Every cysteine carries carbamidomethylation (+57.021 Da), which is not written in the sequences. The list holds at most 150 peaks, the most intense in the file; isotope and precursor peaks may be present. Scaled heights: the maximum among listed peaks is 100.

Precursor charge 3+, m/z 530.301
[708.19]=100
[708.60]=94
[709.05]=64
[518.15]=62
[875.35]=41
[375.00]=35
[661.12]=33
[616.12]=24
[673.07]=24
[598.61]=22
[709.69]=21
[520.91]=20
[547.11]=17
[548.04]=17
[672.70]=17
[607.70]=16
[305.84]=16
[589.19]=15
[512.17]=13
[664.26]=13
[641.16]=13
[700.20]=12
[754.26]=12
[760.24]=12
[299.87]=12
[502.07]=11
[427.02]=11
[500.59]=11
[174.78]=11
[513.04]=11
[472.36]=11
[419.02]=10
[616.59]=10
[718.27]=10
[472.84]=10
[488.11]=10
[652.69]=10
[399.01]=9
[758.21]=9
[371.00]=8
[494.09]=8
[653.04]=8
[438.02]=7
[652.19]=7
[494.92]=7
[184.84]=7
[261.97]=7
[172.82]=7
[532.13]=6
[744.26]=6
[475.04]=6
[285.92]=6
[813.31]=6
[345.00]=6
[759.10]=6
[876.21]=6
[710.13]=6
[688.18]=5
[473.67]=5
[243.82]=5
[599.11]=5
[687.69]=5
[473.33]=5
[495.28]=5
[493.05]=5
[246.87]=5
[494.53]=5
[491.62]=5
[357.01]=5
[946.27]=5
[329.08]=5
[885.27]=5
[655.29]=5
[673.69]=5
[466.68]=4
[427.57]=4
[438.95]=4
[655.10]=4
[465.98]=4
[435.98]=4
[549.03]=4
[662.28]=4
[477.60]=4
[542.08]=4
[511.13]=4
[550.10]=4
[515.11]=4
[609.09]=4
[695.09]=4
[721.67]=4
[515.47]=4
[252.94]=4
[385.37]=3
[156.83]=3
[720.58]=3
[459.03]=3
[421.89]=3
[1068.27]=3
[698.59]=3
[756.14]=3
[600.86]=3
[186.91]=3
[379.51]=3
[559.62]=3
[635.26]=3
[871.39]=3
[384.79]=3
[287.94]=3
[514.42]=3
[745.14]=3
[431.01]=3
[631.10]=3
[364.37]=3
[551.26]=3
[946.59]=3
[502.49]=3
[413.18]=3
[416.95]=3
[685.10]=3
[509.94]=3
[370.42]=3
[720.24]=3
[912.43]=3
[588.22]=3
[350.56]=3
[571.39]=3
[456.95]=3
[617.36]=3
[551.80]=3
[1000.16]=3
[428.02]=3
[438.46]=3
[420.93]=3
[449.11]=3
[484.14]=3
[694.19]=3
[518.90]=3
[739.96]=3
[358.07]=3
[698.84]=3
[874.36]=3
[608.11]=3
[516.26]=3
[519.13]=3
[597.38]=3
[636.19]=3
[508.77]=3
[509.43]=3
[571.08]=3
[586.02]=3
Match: KATEVQTLETLLSR (probable, 95%)
Chemical formula: C68H121N19O24; Calculated monoisotopic mass: 1587.8832 Da; Explained intensity: 18%; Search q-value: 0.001; Residues the ladder does not order: K1-T7
Labelled peaks: 375.00 y3; 488.11 y4; 500.59 b9 2+; 512.17 b5-NH3; 589.19 y5; 607.70 b11 2+; 664.26 b12 2+; 708.19 b13 2+; 718.27 y6; 758.21 b7; 871.39 b8

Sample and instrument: In terms of species, the sample is from Rhizobium cf. leguminosarum. Recorded for this sample: material: whole cell lysate; treatment: sulfoquinovose. The protease here was trypsin. Data were collected with CID fragmentation on LTQ Orbitrap Elite. Fragments were measured at unit resolution, so match them within 0.5 m/z.